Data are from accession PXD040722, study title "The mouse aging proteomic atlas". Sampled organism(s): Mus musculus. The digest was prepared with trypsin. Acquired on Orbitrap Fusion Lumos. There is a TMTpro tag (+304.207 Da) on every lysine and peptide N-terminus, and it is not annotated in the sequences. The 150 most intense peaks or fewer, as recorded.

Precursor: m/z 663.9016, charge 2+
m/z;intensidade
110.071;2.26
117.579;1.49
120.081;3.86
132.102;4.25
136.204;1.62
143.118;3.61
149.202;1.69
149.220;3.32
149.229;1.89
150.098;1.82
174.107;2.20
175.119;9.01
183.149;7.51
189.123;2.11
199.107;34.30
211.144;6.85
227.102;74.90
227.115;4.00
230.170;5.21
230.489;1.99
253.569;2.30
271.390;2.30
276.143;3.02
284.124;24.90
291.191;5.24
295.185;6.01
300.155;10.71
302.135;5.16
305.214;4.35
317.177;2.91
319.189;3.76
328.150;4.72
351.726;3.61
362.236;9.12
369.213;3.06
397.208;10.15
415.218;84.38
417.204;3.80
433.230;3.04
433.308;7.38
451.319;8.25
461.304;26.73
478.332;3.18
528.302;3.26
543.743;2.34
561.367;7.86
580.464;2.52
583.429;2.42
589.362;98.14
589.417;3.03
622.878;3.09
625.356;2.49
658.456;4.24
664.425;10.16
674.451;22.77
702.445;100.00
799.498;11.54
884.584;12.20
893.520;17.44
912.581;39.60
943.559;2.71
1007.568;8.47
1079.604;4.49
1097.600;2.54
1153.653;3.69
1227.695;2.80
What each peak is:
  189.123 y2
  415.218 y4
  528.302 y5
  625.356 y6
  362.236 b1
  461.304 b2
  589.362 b3
  702.445 b4
  799.498 b5
  912.581 b6
  300.155 y3-H2O
  397.208 y4-H2O
  433.308 a2
  561.367 a3
  674.451 a4
  884.584 a6
  183.149 int. IP-CO
  199.107 int. PE-CO
  211.144 int. IP
  227.102 int. PE
  284.124 int. PEG
  305.214 tag ion
What it could be:
- GVQIPLPEGI (confidence 0.99)
PTMs: only the fixed ones
Chemical formula: C55[13C]7H104N12[15N]2O17
Calculated monoisotopic mass: 1325.7879 Da
Backbone bonds with an ion: 7 of 9
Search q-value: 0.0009
Species: Mus musculus
Precursor neutral mass: 1325.789 Da